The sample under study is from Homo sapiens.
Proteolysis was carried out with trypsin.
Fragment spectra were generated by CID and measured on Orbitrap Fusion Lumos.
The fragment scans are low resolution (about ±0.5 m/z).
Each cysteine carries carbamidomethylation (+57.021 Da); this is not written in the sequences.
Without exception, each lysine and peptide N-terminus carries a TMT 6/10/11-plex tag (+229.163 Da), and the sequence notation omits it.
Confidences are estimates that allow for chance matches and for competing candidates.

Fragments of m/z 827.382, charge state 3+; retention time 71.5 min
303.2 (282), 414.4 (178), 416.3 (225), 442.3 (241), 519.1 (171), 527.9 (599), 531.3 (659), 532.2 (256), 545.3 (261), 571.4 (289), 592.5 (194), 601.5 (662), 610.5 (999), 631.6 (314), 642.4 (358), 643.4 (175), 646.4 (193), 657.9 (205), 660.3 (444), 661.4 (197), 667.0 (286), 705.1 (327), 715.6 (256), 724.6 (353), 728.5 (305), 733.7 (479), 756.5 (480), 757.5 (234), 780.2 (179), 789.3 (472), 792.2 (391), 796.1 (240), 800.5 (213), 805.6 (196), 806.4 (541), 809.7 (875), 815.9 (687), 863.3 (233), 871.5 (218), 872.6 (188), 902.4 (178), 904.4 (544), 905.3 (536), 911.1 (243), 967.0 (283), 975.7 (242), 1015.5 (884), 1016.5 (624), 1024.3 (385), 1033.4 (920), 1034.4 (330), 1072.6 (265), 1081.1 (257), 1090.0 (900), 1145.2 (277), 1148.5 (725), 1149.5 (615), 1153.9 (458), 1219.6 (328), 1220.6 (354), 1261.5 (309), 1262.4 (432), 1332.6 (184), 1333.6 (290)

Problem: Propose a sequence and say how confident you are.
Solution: VLEANDGSGM[+15.9949]LDEDEEDLQR, 99%

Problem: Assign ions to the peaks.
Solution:
- y2, 303.2
- a2, 414.4
- y3, 416.3
- b2, 442.3
- y4, 531.3
- y4 isotope, 532.2
- b3, 571.4
- b10-H2O++, 601.5
- b10++, 610.5
- y10++, 631.6
- b4, 642.4
- b4 isotope, 643.4
- b11-H2O++, 657.9
- y5, 660.3
- y5 isotope, 661.4
- b11++, 667.0
- y11++, 705.1
- b12++, 724.6
- y12++, 733.7
- b5, 756.5
- b5 isotope, 757.5
- y6, 789.3
- y14++, 805.6
- y15++, 863.3
- b6, 871.5
- y7, 904.4
- b15++ or y16-H2O++, 911.1
- b16++, 975.7
- b8, 1015.5
- b8 isotope, 1016.5
- y8, 1033.4
- y8 isotope, 1034.4
- b9, 1072.6
- y9, 1148.5
- y9 isotope, 1149.5
- b19++, 1153.9
- b10, 1219.6
- y10, 1261.5
- b11, 1332.6

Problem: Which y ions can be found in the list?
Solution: y2, y3, y4, y5, y6, y7, y8, y9, y10, y11, y12, y14 and y15.

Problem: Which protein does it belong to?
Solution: Ataxin-3 (ATXN3, P54252), residues 212 to 231.

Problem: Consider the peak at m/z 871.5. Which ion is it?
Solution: The ion b6 gives the peak at m/z 871.5; it corresponds to the first 6 residues (VLEAND), charge 1+.

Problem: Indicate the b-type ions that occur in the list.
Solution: b2, b3, b4, b5, b6, b8, b9, b10, b11, b12, b16 and b19.